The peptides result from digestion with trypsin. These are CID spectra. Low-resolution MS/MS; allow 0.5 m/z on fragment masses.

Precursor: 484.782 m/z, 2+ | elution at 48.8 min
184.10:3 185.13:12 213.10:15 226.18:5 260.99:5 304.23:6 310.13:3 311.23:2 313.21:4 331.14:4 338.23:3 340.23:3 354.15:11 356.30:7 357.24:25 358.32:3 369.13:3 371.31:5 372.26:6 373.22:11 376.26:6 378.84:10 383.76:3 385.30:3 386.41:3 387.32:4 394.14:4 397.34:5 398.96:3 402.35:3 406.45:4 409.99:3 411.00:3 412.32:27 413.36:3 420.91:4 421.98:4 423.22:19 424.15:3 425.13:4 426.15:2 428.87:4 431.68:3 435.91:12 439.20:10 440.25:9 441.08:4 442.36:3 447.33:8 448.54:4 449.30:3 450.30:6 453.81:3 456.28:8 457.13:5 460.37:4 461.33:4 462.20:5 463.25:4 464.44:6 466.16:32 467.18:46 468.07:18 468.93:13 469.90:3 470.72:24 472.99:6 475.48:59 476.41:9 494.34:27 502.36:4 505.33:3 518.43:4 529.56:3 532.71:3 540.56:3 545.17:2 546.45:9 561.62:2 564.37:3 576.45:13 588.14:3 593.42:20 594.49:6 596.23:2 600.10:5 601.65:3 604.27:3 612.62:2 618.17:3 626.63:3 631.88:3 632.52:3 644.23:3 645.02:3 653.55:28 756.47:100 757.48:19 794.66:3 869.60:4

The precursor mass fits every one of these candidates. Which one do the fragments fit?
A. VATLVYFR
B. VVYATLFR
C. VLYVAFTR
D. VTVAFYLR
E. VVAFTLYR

(C)

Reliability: 99%
Peak assignments:
185.13 → a2
213.10 → b2
376.26 → b3
378.84 → y6 2+
423.22 → y3
424.15 → y3 M+1
475.48 → b4
476.41 → b4 M+1
494.34 → y4
546.45 → b5
576.45 → y5-NH3
593.42 → y5
594.49 → y5 M+1
756.47 → y6
757.48 → y6 M+1
869.60 → y7